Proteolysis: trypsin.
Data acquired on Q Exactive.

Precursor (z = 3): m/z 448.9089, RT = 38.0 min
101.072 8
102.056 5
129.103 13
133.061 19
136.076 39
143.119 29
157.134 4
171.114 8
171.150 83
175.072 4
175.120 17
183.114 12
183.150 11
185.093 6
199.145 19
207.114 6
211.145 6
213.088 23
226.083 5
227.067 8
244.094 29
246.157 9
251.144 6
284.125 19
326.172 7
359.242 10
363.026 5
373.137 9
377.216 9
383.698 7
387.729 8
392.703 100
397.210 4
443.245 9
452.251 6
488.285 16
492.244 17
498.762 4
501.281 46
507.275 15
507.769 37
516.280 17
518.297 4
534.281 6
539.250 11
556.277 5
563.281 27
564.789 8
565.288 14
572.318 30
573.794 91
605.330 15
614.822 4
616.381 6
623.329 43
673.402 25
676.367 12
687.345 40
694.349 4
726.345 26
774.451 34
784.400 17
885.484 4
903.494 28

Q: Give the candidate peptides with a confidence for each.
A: VVDQETGKEIAR, 0.99

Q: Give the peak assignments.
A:
| m/z | ion |
|---|---|
| 101.072 | imm. Q |
| 102.056 | imm. E |
| 171.150 | a2 |
| 175.120 | y1 |
| 199.145 | b2 |
| 244.094 | int(DQ) |
| 246.157 | y2 |
| 359.242 | y3 |
| 373.137 | int(DQE) |
| 387.729 | y7(2+) |
| 443.245 | y8-18(2+) |
| 452.251 | y8(2+) |
| 488.285 | y4 |
| 507.275 | y9-18(2+) |
| 507.769 | y9-17(2+) |
| 516.280 | y9(2+) |
| 564.789 | y10-18(2+) |
| 573.794 | y10(2+) |
| 616.381 | y5 |
| 623.329 | y11(2+) |
| 673.402 | y6 |
| 774.451 | y7 |
| 885.484 | y8-18 |
| 903.494 | y8 |
Likely also present: GLYADTTR (2+, m/z 448.73): b2 171.114, y3 377.216, y4 492.244, y5 563.281, y6 726.345